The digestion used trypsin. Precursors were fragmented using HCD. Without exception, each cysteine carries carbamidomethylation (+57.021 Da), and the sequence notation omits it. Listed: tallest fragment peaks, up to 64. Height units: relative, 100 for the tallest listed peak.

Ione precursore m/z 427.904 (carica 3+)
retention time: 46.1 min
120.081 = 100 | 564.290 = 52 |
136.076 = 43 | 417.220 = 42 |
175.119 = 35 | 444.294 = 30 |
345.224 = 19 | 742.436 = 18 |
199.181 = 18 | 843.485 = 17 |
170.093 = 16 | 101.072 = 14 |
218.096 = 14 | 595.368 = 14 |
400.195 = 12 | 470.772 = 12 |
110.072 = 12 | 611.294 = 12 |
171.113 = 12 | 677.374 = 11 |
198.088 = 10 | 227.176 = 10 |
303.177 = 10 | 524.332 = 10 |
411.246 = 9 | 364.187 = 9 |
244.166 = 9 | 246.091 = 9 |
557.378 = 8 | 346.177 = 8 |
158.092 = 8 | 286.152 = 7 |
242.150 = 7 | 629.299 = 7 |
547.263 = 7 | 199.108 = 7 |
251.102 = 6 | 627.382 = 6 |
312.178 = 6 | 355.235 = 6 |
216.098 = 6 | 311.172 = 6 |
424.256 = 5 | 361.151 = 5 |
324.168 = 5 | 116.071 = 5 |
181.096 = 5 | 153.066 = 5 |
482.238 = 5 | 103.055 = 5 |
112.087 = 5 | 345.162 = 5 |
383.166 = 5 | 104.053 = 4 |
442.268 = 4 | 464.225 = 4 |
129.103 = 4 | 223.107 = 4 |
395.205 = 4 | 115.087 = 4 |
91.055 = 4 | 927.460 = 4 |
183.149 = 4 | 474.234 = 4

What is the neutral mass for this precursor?
Neutral mass: 1280.690 Da; formula: (m/z − 1.00728) × 3.

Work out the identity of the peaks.
y1 = 175.12, y2 = 303.18, y3 = 417.22, y4 = 564.29, y5 = 677.37, b2 = 227.18, b3 = 355.24, b4 = 442.27, y1-NH3 = 158.09, y2-NH3 = 286.15, y3-NH3 = 400.20, y4-NH3 = 547.26, b4-H2O = 424.26, a2 = 199.18, QS-H2O internal = 198.09, QS internal = 216.10, SY-CO internal = 223.11, LQ internal = 242.15, SY internal = 251.10, SYL-H2O internal = 346.18, SYL internal = 364.19, imm Q = 101.07, imm R-NH3 = 112.09, imm F = 120.08, imm Y = 136.08

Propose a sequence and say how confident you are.
ILQSYLFNQR
Confidence: 0.99
Likely also present: NMVPTFALVHR, 3+, precursor 428.90. Ions: b2 = 246.09, y2 = 312.18, b3 = 345.16, y3 = 411.25, y4 = 524.33, y5 = 595.37, y6 = 742.44, y7 = 843.49